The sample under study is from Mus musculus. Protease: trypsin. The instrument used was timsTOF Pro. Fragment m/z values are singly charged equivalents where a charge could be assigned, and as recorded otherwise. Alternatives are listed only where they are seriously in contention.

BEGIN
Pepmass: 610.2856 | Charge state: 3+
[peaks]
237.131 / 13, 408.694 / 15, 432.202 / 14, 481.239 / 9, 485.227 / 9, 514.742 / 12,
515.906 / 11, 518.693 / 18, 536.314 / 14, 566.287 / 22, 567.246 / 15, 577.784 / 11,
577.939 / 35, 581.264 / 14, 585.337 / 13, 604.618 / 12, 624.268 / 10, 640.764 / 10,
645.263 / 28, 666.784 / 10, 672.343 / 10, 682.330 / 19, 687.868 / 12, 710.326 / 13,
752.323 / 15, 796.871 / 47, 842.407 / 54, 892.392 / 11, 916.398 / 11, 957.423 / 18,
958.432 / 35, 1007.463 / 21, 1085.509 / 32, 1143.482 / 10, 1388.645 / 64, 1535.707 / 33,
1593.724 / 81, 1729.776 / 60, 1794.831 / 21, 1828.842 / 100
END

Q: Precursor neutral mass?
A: It is 1827.835 Da, since (m/z − 1.00728) × 3 gives that value.

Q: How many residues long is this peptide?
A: The peptide is 15 residues long.

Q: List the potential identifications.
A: VHGFSSEKDFEDYIR (secure, 99%)

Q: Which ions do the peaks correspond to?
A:
1828.842	p
1388.645	y_11
1729.776	y_14
842.407	y_6
796.871	y_13++
1535.707	y_12
1085.509	y_8
566.287	y_4
957.423	y_7
237.131	b_2
604.618	p-NH3+++
485.227	b_9-H2O++

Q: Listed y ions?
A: y4, y6, y7, y8, y11, y12, y13 and y14.

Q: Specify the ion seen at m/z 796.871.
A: Peak at m/z 796.871, assigned y_13++: the last 13 residues (GFSSEKDFEDYIR), charge 2+.

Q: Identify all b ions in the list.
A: b2.